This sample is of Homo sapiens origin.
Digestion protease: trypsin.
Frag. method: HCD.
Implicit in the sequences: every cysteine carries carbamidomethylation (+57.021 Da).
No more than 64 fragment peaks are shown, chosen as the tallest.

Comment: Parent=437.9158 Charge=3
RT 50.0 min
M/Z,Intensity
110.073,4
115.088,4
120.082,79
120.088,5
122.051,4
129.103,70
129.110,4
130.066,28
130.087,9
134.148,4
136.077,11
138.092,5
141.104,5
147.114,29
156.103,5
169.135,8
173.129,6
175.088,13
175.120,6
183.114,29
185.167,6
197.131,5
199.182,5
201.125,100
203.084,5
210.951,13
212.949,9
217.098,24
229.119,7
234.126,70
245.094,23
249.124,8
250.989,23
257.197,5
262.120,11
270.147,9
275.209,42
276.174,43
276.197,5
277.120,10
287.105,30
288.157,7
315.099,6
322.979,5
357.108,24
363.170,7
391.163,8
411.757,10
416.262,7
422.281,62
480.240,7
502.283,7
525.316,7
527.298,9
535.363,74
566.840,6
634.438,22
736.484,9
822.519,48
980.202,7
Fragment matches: 120.082 immonium F; 129.103 y1-H2O; 130.087 y1-NH3; 147.114 y1; 173.129 internal TV-CO; 183.114 internal TV-H2O; 201.125 internal TV; 229.119 internal EV; 234.126 a2; 245.094 b2-NH3; 249.124 internal FE-CO; 257.197 y2-H2O; 262.120 b2; 270.147 internal VST-H2O; 275.209 y2; 276.174 internal FK; 277.120 internal FE; 288.157 internal VST; 363.170 a3; 391.163 b3; 411.757 y7^2; 422.281 y3; 535.363 y4; 634.438 y5; 822.519 y7
Best hit: NFEVSTVIFKK
Est. probability: 99%
Mods: none
Calculated monoisotopic mass: 1310.7234 Da
Explained intensity: 71%
Cleavages seen: 8 of 10
Protein match: Retinoblastoma-like protein 1 (RBL1, P28749)
Observed mass: 1310.726 Da
Order not fixed by the main ion series: N1-F2, S5-T6